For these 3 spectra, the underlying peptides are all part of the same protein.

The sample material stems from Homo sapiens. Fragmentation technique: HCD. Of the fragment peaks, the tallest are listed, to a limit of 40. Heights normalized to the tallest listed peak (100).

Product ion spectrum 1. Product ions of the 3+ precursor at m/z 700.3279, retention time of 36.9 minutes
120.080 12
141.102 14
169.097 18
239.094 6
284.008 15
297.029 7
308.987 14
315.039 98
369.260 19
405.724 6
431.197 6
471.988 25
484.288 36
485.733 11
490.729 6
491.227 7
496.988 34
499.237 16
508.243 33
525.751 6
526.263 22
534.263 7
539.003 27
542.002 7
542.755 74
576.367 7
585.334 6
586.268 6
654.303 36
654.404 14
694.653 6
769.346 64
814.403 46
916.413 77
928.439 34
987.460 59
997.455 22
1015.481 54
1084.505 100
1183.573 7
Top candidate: RVLDTNDNSPAFDQSTYR (secure)
Matched peaks: y9 at 1084.505, y7 at 916.413, y9(2+) at 542.755, y6 at 769.346, y8 at 987.460, b9 at 1015.481, b7 at 814.403, b4 at 484.288, b8 at 928.439, b9(2+) at 508.243, y4 at 526.263, b3 at 369.260, internal PA at 169.097, b9-H2O(2+) at 499.237, internal PA-CO at 141.102, b2-NH3(2+) at 120.080, b11 at 1183.573, b5 at 585.334, y10(2+) at 586.268, prec-NH3(3+) at 694.653

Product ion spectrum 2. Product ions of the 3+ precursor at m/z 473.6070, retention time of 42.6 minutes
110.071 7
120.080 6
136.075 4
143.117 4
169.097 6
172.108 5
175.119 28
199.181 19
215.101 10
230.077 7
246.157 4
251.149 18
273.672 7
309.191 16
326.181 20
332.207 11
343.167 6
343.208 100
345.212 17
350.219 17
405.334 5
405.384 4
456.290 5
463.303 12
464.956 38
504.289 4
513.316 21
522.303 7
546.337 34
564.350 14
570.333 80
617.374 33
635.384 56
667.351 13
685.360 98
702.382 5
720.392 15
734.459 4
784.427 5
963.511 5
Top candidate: HLVLTAVDGGIPAR (secure)
Matched peaks: y3 at 343.208, y7 at 685.360, y6 at 570.333, b6 at 635.384, b5-H2O at 546.337, b6-H2O at 617.374, y1 at 175.119, y5 at 513.316, y3-NH3 at 326.181, b2 at 251.149, b3 at 350.219, b6-H2O(2+) at 309.191, b5 at 564.350, y7-H2O at 667.351, b4 at 463.303, b3-H2O at 332.207, internal VD at 215.101, immonium H at 110.071, internal DGG at 230.077, b5-H2O(2+) at 273.672, internal PA at 169.097, y3(2+) at 172.108, b10 at 963.511, y4 at 456.290, y8 at 784.427, b7 at 734.459, y2 at 246.157

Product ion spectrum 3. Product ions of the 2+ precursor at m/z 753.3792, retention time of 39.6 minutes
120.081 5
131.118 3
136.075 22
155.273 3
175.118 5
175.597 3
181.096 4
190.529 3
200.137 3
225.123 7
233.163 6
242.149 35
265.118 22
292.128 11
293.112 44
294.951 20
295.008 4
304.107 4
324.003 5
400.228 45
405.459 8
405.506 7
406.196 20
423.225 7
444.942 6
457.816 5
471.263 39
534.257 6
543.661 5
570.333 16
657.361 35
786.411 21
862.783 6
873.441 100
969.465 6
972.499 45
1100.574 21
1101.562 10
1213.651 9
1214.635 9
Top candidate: YQ(+0.98)LQVSESVAPGAR (secure)
Matched peaks: y9 at 873.441, y10 at 972.499, y4 at 400.228, b2 at 293.112, y5 at 471.263, internal LQ at 242.149, y7 at 657.361, a2 at 265.118, immonium Y at 136.075, y11 at 1100.574, y8 at 786.411, b3 at 406.196, y6 at 570.333, y12 at 1213.651, b4 at 534.257, y1 at 175.118

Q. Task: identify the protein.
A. Protocadherin alpha-C2 (PCDHAC2, Q9Y5I4).

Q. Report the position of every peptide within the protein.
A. YQLQVSESVAPGAR (153-166), HLVLTAVDGGIPAR (224-237), RVLDTNDNSPAFDQSTYR (246-263).

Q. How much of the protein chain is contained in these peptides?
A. 46 of 1007 residues; coverage 5%.